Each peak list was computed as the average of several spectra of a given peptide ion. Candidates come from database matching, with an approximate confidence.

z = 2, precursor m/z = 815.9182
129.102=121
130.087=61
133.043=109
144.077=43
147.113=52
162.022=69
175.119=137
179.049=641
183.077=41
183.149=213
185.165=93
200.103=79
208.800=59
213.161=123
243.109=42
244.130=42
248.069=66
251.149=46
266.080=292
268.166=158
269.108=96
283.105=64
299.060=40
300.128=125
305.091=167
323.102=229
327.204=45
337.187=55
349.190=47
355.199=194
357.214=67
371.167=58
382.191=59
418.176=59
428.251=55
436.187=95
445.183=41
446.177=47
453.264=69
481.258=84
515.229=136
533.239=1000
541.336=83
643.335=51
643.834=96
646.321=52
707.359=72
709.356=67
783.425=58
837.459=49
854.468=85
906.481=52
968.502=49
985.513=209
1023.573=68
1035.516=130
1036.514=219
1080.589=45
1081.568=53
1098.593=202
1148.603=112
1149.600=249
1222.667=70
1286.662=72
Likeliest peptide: KDLALNQAMIPLGSC[Carbamidomethyl] (99%)
PTMs: carbamidomethylation on C15; Elemental formula: C69H119N19O22S2; Calculated mass: 1629.8218 Da; Share of listed intensity explained: 58%; Cleavages seen: 12 of 14; From protein: Glycine dehydrogenase (decarboxylating) (gcvP, P33195); Position in protein: 498-512; Organism: Escherichia coli; Residues whose order the peaks leave open: K1-D2, N6-Q7
Assigned peaks:
133.043: immonium C(cam)
179.049: y1
200.103: int QA
243.109: int NQ
244.130: b2
248.069: y2-H2O
266.080: y2
268.166: int PLG
305.091: y3-H2O
323.102: y3
355.199: int PLGS
357.214: b3
418.176: y4-H2O
428.251: b4
436.187: y4
445.183: int NQAM
515.229: y5-H2O
533.239: y5
541.336: b5
646.321: y6
783.425: b7
837.459: b8-NH3
854.468: b8
985.513: b9
1080.589: b10-H2O
1081.568: b10-NH3
1098.593: b10

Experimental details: Organism of origin: Escherichia coli. Fragmented using HCD.